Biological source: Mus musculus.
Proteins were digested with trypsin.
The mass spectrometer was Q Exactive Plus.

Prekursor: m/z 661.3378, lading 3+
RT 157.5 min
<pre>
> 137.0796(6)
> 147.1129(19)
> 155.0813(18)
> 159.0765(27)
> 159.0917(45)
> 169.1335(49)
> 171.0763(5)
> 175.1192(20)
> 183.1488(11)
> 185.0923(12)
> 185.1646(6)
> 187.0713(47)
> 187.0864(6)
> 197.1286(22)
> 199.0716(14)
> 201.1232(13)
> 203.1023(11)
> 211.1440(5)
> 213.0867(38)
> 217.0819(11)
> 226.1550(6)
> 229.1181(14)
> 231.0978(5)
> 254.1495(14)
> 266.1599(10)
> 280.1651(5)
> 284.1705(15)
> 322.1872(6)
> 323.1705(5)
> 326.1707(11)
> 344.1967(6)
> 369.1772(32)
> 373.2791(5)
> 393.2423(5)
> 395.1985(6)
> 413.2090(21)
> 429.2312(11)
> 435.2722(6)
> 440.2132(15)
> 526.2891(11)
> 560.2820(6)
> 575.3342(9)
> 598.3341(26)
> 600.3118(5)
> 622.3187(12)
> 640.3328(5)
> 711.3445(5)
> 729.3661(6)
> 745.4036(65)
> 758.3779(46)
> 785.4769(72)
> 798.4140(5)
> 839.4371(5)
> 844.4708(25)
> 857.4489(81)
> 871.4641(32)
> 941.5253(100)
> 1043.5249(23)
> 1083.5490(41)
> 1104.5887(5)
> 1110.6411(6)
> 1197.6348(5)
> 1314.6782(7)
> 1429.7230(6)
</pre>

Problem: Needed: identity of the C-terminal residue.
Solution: Lysine [K].

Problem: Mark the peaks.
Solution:
* 147.1129 = y1
* 284.1705 = y2
* 413.2090 = y3
* 560.2820 = y4
* 857.4489 = y7
* 429.2312 = y7(2+)
* 1043.5249 = y8
* 622.3187 = y10(2+)
* 1314.6782 = y11
* 1429.7230 = y12
* 187.0713 = b2
* 266.1599 = y2-H2O
* 395.1985 = y3-H2O
* 839.4371 = y7-H2O
* 159.0765 = a2
* 254.1495 = internal-PGV
* 369.1772 = internal-PGVD
* 440.2132 = internal-PGVDA
* 711.3445 = internal-PSLFEH
* 159.0917 = immonium W

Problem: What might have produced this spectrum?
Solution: DALPGVDASLWPSLFEHK (firm, 99%)
Likely co-fragmented peptide: ESYPVFYLFR [z=2] - y1 175.1192, b2 217.0819, y2 322.1872, y3 435.2722, y4 598.3341, y5 745.4036, y6 844.4708, y7 941.5253, y8 1104.5887